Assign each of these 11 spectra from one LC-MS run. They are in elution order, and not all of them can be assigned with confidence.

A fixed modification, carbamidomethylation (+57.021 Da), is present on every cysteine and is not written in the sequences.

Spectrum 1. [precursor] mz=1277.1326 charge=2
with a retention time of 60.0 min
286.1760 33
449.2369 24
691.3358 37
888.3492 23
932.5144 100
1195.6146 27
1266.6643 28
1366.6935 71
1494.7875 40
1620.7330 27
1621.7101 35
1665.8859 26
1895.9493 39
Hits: {"TALAGEDDDAVKTAFDKLNQSQSK isolated at M+1": "probable, 90%"}
Calculated mass: 2551.2402 Da; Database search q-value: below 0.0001; Residues the ladder does not order: T1-L3, A4-D9, A10-V11, T13-D16, K17-L18, N19-Q20, S21-K24
Labelled peaks: {"932.5144": "y8", "1366.6935": "y12", "1494.7875": "y13", "691.3358": "y6", "286.1760": "b3", "1620.7330": "b16", "449.2369": "y4", "888.3492": "b9"}

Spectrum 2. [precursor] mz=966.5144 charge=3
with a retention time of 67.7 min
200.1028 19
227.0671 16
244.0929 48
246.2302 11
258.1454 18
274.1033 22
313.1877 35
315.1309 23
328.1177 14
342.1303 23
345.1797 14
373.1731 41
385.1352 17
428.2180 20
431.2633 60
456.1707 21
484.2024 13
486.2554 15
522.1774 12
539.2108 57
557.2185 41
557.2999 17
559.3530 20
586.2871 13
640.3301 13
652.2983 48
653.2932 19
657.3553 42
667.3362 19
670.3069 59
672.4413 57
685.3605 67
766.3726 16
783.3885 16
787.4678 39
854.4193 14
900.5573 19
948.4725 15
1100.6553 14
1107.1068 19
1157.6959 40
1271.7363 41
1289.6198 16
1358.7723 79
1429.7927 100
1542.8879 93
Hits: {"LAQDTGVPEDNTIIASNGTVIDLKGGVAK isolated at M+1": "likely, 70%", "LAQDTGVPEDN[Deamidated]TIIASNGTVIDLKGGVAK": "unlikely, 30%"}
Labelled peaks, assuming the first: {"1429.7927": "y15", "1542.8879": "y16", "1358.7723": "y14", "685.3605": "b7", "431.2633": "y5", "670.3069": "PEDNTI internal", "672.4413": "y7", "244.0929": "QD internal", "657.3553": "a7", "557.2185": "PEDNT internal", "373.1731": "DTGV internal", "1271.7363": "y13", "1157.6959": "y12", "787.4678": "y8", "313.1877": "b3", "315.1309": "AQD internal", "342.1303": "PED internal", "274.1033": "DTG internal", "456.1707": "PEDN internal", "428.2180": "b4", "559.3530": "y6", "200.1028": "AQ internal", "900.5573": "y9", "667.3362": "b7-H2O", "258.1454": "TGV internal", "1100.6553": "y11", "586.2871": "b6"}

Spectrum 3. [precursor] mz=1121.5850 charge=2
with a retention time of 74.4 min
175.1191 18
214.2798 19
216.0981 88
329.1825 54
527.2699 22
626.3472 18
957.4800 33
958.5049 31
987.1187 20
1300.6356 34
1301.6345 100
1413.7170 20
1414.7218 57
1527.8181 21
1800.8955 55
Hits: {"TNLLGSEILGTAN[Deamidated]PYAVGGTHR": "likely, 75%", "TNLLGSEILGTANPYAVGGTHR isolated at M+1": "unlikely, 15%"}
Protein match: N-acetyl-gamma-glutamyl-phosphate reductase (argC, A0ACD4BA41)
Labelled peaks, assuming the first: {"1301.6345": "y13", "216.0981": "b2", "1414.7218": "y14", "1800.8955": "y18", "329.1825": "b3", "957.4800": "y9", "527.2699": "y5", "1527.8181": "y15", "626.3472": "y6", "175.1191": "y1"}

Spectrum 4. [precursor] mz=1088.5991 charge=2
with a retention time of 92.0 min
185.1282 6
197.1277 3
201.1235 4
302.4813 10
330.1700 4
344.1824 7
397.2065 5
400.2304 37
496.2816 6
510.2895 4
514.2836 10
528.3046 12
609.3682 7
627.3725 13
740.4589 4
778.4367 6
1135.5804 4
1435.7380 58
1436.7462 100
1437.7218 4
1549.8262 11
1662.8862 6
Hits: {"ALVTELLPGFQ[Deamidated]IDAAHVPAGR": "likely, 75%", "ALVTELLPGFQIDAAHVPAGR isolated at M+1": "unlikely, 10%"}
Labelled peaks, assuming the first: {"1436.7462": "y14", "400.2304": "y4", "627.3725": "b6", "1549.8262": "y15", "514.2836": "b5", "609.3682": "b6-H2O", "344.1824": "TEL internal", "778.4367": "y8", "1662.8862": "y16", "496.2816": "b5-H2O", "185.1282": "b2", "201.1235": "VT internal", "740.4589": "b7", "1135.5804": "y11", "197.1277": "VP internal"}

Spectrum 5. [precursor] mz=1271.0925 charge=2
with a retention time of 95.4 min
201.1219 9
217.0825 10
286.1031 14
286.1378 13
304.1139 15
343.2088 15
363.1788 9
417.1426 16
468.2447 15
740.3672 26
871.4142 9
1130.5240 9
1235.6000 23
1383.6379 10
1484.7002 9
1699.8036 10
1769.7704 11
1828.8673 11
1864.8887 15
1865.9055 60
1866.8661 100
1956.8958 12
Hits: {"SESMLQPPYYLTMQMPGQDAPR isolated at M+1": "probable, 90%"}
Calculated mass: 2539.1546 Da; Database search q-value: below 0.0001; Residues the ladder does not order: S1-E2, M4-Q6, P7-T12, M13-Q14, P16-D19, A20-R22
Labelled peaks: {"1865.9055": "y16 isotope", "740.3672": "y7", "417.1426": "b4-H2O", "1864.8887": "y16", "343.2088": "y3", "304.1139": "b3", "286.1031": "b3-H2O", "217.0825": "b2", "1130.5240": "y10", "871.4142": "y8"}

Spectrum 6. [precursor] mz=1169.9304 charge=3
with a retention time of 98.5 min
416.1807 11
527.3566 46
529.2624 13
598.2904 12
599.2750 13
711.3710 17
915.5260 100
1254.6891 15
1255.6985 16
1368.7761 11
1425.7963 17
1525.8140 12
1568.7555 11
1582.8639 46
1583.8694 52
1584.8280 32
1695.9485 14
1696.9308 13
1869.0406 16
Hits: {"LTENASLMFEINM[Oxidation]GATAIGTGITTHPGYAPAVLK isolated at M+2": "possible, 40%", "LTENASLM[Oxidation]FEINMGATAIGTGITTHPGYAPAVLK isolated at M+2": "unlikely, 15%", "another sequence or form": "possible, 45%"}
Labelled peaks, assuming the first: {"915.5260": "y9", "1583.8694": "y16 isotope", "527.3566": "y5", "1582.8639": "y16", "711.3710": "b7-H2O", "1255.6985": "y12 isotope", "1254.6891": "y12", "1695.9485": "y17", "599.2750": "b6-NH3", "529.2624": "b5", "598.2904": "b6-H2O", "416.1807": "TENA internal"}

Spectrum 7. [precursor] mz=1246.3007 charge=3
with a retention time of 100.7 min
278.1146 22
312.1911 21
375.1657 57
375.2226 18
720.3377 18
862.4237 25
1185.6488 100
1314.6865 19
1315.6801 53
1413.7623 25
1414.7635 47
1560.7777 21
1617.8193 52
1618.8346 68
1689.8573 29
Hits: {"NYPITVALHTDHCPKDALAGFVEPLIAASEEEVK isolated at M+2": "probable, 90%"}
Calculated mass: 3733.8662 Da; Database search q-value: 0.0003; Residues the ladder does not order: N1-Y2, I4-A19, G20-F21, P24-I26, S29-E31, E32-K34
Labelled peaks: {"1185.6488": "y11", "1618.8346": "y15 isotope", "375.1657": "b3", "1315.6801": "y12 isotope", "1617.8193": "y15", "1414.7635": "y13 isotope", "862.4237": "y8", "1413.7623": "y13", "278.1146": "b2", "312.1911": "PIT internal", "1314.6865": "y12", "720.3377": "y6", "375.2226": "y3"}

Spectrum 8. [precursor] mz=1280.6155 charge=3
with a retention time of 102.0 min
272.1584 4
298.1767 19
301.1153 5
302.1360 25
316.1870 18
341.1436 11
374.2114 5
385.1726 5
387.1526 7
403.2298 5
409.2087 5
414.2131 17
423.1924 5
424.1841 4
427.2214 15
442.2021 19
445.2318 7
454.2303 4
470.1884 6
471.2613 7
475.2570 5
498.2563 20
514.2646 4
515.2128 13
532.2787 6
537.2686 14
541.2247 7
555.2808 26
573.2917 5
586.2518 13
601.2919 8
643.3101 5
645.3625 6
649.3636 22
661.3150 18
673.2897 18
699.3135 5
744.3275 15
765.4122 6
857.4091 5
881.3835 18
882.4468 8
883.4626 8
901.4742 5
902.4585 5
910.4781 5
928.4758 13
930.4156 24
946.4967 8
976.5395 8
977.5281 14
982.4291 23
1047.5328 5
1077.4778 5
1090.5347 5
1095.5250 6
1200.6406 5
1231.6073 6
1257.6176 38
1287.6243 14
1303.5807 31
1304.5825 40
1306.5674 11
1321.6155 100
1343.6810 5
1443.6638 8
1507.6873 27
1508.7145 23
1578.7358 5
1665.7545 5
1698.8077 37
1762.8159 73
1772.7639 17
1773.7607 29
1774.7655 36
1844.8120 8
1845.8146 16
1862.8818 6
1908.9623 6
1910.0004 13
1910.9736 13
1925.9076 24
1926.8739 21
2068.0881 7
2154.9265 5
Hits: {"ELHLGVPMVPTTDYINTIAPENEPEFPGDEEVER isolated at M+2": "likely, 80%", "ELHLGVPMVPTTDYIN[Deamidated]TIAPENEPEFPGDEEVER isolated at M+1": "unlikely, 5%", "another sequence or form": "unlikely, 15%"}
Labelled peaks, assuming the first: {"1304.5825": "y11 isotope", "1774.7655": "y15 2nd isotope", "1303.5807": "y11", "1773.7607": "y15 isotope", "930.4156": "y8", "649.3636": "b6", "661.3150": "y5", "1772.7639": "y15", "976.5395": "b9", "882.4468": "b16-NH3++", "532.2787": "y4", "2154.9265": "y19-NH3", "403.2298": "y3", "1077.4778": "y9", "643.3101": "y5-H2O", "514.2646": "y4-H2O"}

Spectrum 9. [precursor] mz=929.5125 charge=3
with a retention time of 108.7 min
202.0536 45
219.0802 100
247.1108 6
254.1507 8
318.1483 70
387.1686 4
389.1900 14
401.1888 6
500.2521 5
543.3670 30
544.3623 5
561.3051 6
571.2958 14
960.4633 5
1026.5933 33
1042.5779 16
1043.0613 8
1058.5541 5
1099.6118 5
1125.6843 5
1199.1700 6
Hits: {"AM[Oxidation]VASLLGETVSTLRDVPAISDVAVVR isolated at M+1": "probable, 90%"}
Calculated mass: 2784.5055 Da; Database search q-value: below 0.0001; Protein match: UDP-N-acetylglucosamine 1-carboxyvinyltransferase (murA, A0ACD4B1I0); Residues the ladder does not order: A1-M2, S5-L7, G8-D16, P18-D22, V23-R27
Labelled peaks: {"219.0802": "b2", "318.1483": "b3", "1026.5933": "y10", "543.3670": "y5", "1042.5779": "y20++", "571.2958": "b6-H2O", "389.1900": "b4", "254.1507": "b3-CH4SO", "1199.1700": "y23++", "247.1108": "M[Oxidation]V internal", "1125.6843": "y11"}

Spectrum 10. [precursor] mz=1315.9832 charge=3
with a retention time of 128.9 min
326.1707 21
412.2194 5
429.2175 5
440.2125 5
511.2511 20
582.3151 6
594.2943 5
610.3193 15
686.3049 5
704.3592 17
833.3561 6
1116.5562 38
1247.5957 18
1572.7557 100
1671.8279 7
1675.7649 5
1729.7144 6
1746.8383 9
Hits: {"GGM[Oxidation]QPQSFSETLLEGLAPDGGLAVPEVMPTVDGETLER isolated at M+2": "possible, 50%", "GGMQPQSFSETLLEGLAP[Oxidation]DGGLAVPEVMPTVDGETLER isolated at M+2": "unlikely, 5%", "another sequence or form": "possible, 45%"}
Labelled peaks, assuming the first: {"1572.7557": "y14", "1116.5562": "y10", "326.1707": "VPE internal", "511.2511": "PDGGLA internal", "1247.5957": "y11", "704.3592": "y6", "1671.8279": "y15", "440.2125": "PDGGL internal", "429.2175": "VMPT internal"}

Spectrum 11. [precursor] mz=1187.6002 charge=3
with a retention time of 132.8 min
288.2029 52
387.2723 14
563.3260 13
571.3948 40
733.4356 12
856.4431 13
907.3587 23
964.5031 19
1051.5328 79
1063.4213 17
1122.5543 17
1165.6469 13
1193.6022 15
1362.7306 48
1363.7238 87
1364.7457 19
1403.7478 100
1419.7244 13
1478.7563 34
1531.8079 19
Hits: {"LEFASLSTTGGTVGELLDAAM[Oxidation]DPTISYDDLAVIR isolated at M+3": "possible, 60%", "another sequence or form": "possible, 40%"}
Labelled peaks: {"1363.7238": "y12 isotope", "1051.5328": "y9", "288.2029": "y2", "1362.7306": "y12", "571.3948": "y5", "964.5031": "y8", "387.2723": "y3"}

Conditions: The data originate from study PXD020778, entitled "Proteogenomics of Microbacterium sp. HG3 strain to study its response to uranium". The sample derives from Microbacterium sp. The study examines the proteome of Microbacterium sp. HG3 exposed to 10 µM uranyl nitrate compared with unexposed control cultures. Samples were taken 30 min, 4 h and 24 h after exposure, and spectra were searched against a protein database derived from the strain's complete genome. Sample conditions: strain: HG3. Enzymatic digestion was performed using trypsin. MS/MS acquired on Q Exactive HF.